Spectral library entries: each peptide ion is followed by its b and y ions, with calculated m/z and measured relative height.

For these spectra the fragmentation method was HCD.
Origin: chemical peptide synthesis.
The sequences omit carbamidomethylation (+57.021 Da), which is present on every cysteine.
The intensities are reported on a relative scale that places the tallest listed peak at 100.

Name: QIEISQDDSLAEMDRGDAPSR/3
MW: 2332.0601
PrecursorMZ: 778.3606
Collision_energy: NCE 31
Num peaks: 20
175.119 14 y1
242.150 18 b2
359.204 8 y3
371.193 16 b3
379.699 12 y7++
430.241 69 y4
502.733 4 y9++
567.254 4 y10++
602.289 6 y6
602.772 8 y11++
659.314 8 y12++
702.830 39 y13++
758.390 8 y7
760.344 35 y14++
817.857 27 y15++
881.887 20 y16++
925.403 100 y17++
981.945 27 y18++
1046.466 51 y19++
1103.008 4 y20++

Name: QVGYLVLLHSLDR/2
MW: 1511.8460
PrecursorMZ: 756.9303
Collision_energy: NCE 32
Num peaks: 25
175.119 27 y1
228.134 24 b2
285.156 17 b3
290.146 5 y2
370.706 1 y6++
427.248 5 y7++
448.219 12 b4
476.782 7 y8++
490.262 29 y4
533.324 10 y9++
561.303 7 b5
614.856 3 y10++
627.321 66 y5
643.367 36 y11++
660.372 5 b6
692.901 6 y12++
740.405 62 y6
773.456 2 b7
853.489 100 y7
952.557 81 y8
1023.599 1 b9
1065.641 57 y9
1228.705 14 y10
1285.726 75 y11
1384.795 5 y12

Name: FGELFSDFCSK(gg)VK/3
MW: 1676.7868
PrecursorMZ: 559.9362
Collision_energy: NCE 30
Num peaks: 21
147.113 34 y1
205.097 39 b2
246.181 19 y2
334.140 48 b3
368.195 14 y5++
441.729 13 y6++
447.224 41 b4
488.319 20 y3
499.242 4 y7++
542.758 10 y8++
575.351 100 y4
594.292 16 b5
616.292 15 y9++
672.834 7 y10++
735.382 94 y5
765.867 9 y12++
796.351 29 b7
882.450 33 y6
997.477 23 y7
1084.509 38 y8
1231.578 9 y9

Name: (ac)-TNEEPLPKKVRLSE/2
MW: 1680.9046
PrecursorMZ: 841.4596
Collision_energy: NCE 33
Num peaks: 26
235.092 1 y2
258.108 15 b2
387.151 48 b3
430.272 3 y7++
478.798 43 y8++
504.278 12 y4
516.194 20 b4
535.340 5 y9++
583.866 38 y10++
603.346 15 y5
613.246 4 b5
648.388 5 y11++
667.875 3 b11++
712.909 5 y12++
724.417 2 b12++
731.441 21 y6
767.933 3 b13++
769.930 8 y13++
859.536 7 y7
956.589 90 y8
1069.673 10 y9
1079.573 2 b9
1166.726 100 y10
1178.642 2 b10
1295.768 11 y11
1424.811 2 y12

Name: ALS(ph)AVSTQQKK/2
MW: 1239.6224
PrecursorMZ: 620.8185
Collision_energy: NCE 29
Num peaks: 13
147.113 32 y1
185.128 12 b2
275.208 8 y2
352.127 7 b3
403.266 8 y3
445.259 11 y8++
528.758 23 y9++
531.325 8 y4
632.373 13 y5
719.405 100 y6
818.473 54 y7
889.510 28 y8
1056.509 16 y9

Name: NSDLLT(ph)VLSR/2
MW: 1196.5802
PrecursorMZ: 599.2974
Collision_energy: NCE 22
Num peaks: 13
175.119 15 y1
202.082 82 b2
262.151 90 y2
317.109 52 b3
375.235 63 y3
430.193 63 b4
474.303 21 y4
542.276 33 y9++
543.277 36 b5
655.317 91 y5
768.402 100 y6
881.486 51 y7
996.513 84 y8